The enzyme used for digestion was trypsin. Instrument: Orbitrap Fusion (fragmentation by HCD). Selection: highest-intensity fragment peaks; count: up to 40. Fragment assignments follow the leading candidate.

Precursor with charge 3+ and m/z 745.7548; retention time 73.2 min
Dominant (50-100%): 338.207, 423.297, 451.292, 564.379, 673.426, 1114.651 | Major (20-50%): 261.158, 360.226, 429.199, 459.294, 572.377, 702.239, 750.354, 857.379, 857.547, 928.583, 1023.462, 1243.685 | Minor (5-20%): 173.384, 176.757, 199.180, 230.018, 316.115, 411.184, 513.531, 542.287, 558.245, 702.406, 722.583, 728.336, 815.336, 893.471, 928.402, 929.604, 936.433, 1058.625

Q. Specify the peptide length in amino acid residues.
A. It has 21 residues.

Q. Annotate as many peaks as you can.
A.
mz,ion
261.158,y2
360.226,y3
459.294,y4
572.377,y5
673.426,y6
857.547,y8
928.583,y9
1114.651,y11
1243.685,y12
338.207,b3
451.292,b4
564.379,b5
423.297,a4
316.115,int AED
429.199,int IAED

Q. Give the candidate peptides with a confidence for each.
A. (-17.03)-QLLIIAEDLEGEALATLVVNK, high, 99%

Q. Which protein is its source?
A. Chaperonin GroEL (groEL2, A0A0D8FX83), residues 244 to 264.

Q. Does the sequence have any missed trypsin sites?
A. No site was missed.